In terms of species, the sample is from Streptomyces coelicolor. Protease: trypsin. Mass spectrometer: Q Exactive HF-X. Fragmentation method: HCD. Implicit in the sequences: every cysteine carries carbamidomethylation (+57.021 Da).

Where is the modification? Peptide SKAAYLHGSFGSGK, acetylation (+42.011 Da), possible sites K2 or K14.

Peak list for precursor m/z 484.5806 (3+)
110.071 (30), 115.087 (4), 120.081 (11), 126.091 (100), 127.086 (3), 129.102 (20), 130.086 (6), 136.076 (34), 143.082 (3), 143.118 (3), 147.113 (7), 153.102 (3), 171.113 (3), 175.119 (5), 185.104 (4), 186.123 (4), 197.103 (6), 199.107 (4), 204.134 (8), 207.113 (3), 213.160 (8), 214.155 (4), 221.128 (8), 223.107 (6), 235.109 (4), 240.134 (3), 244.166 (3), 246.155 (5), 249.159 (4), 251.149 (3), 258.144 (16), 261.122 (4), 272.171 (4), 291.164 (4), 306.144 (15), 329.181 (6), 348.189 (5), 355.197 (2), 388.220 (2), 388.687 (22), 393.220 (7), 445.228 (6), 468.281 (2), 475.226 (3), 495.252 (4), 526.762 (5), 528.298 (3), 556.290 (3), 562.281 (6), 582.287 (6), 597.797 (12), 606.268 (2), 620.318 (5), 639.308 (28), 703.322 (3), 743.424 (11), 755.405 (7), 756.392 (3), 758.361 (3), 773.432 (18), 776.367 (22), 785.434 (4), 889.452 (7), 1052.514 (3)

y8++ at 388.687, y7+ at 639.308 and y8+ at 776.367 can be matched with the modification on K2, but not with it on K14. Modification site K2, peptide SK[Acetyl]AAYLHGSFGSGK.

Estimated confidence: near certain
Explained peaks: 110.071 (immonium H), 115.087 (internal AA-CO), 120.081 (immonium F), 126.091 (immonium K(ac)-NH3), 129.102 (y1-H2O+), 130.086 (y1-NH3+), 136.076 (immonium Y), 143.082 (internal AA), 143.118 (immonium K(ac)), 147.113 (y1+), 186.123 (y2-H2O+), 204.134 (y2+), 207.113 (internal AY-CO), 235.109 (internal AY), 240.134 (b2-H2O+), 251.149 (internal LH), 258.144 (b2+), 291.164 (y3+), 306.144 (internal AAY), 329.181 (b3+), 348.189 (y4+), 388.687 (y8++), 445.228 (y9++), 495.252 (y5+), 526.762 (y10++), 562.281 (y11++), 582.287 (y6+), 597.797 (y12++), 639.308 (y7+), 758.361 (y8-H2O+), 776.367 (y8+), 889.452 (y9+), 1052.514 (y10+)